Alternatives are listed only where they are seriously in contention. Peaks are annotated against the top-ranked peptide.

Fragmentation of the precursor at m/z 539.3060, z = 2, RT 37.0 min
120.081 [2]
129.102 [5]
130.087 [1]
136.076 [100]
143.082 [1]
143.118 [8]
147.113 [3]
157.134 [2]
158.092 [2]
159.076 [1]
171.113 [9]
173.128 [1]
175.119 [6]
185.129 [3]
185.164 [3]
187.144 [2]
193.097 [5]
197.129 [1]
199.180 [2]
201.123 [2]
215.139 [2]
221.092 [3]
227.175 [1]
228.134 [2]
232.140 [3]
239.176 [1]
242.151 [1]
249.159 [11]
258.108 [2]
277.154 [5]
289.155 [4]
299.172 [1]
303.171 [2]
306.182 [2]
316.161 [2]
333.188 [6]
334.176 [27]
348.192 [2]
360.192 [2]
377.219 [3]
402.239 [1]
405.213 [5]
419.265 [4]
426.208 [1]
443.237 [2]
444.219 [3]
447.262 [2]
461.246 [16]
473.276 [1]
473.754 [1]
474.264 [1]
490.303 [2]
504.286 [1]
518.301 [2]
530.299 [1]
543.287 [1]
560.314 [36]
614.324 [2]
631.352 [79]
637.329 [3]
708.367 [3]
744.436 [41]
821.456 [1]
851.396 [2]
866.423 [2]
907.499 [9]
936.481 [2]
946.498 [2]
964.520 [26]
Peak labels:
- imm(Y), 136.08
- y6, 631.35
- y7, 744.44
- y5, 560.31
- b3, 334.18
- y9, 964.52
- y4, 461.25
- internal YL-28, 249.16
- y8, 907.50
- b2, 171.11
- a2, 143.12
- y3, 333.19
- y1, 175.12
- internal GY-28, 193.10
- internal GYLA, 405.21
- internal YL, 277.15
- a4, 419.27
- internal GY, 221.09
- y2, 232.14
- internal LA, 185.13
- y4-17, 444.22
- b3-18, 316.16
- internal YLA, 348.19
- internal LA-28, 157.13
- y4-18, 443.24
- internal VQ, 228.13
- y6-17, 614.32
- b4, 447.26
- y1-17, 158.09
- a3, 306.18
- a5, 490.30
- b5, 518.30
- y9-18^2, 473.75
- internal AVQ, 299.17
- y5-17, 543.29
- precursor-18^2, 530.30
- internal TG, 159.08
Interpretation: LGYLAVQTGR [0.99]
Monoisotopic mass: 1076.5978 Da
Explained intensity: 87%
Bonds covered: 9 of 9
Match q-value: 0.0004
Observed mass: 1076.597 Da

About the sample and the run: The digesting enzyme was trypsin. Measured on Orbitrap Exploris 480 (HCD).